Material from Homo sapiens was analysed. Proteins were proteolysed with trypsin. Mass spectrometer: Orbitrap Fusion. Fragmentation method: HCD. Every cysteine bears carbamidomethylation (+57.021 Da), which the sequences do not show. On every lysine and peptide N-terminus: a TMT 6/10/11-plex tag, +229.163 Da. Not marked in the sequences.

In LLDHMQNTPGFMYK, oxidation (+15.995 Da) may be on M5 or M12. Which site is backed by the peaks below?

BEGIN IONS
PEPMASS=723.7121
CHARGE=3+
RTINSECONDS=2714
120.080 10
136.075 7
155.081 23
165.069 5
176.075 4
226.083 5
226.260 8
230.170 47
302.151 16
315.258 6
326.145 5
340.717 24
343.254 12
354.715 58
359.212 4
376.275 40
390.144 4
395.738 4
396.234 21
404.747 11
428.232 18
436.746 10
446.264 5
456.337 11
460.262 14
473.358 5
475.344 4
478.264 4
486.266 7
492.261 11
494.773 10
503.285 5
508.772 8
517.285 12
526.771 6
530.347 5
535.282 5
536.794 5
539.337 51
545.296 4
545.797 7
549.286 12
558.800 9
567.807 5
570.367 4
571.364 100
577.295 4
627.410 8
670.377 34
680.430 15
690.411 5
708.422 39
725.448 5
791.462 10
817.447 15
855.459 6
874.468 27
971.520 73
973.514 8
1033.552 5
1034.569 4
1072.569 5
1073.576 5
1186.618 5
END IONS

What is seen for y3 at 670.377, y5 at 874.468 and y6 at 971.520 fits M5 and does not fit M12. So it is M5: LLDHM[+15.9949]QNTPGFMYK.

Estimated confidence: 99%
Marked peaks:
* 376.275 = y1 +K
* 539.337 = y2 +Y
* 670.377 = y3 +M
* 817.447 = y4 +F
* 874.468 = y5 +G
* 971.520 = y6 +P
* 486.266 = y6++
* 1072.569 = y7 +T
* 1186.618 = y8 +N
* 343.254 = b1 +L
* 456.337 = b2 +L
* 571.364 = b3 +D
* 708.422 = b4 +H
* 354.715 = b4++
* 855.459 = b5 +M[+15.9949]
* 428.232 = b5++
* 492.261 = b6++ +Q
* 549.286 = b7++ +N
* 690.411 = b4-H2O
* 791.462 = b5-CH4SO
* 315.258 = a1
* 680.430 = a4
* 155.081 = int(PG)
* 302.151 = int(PGF)
* 390.144 = int(M[+15.9949]QN)
* 120.080 = imm. F
* 136.075 = imm. Y
* 230.170 = whole tag
* 1073.576 = y7 M+1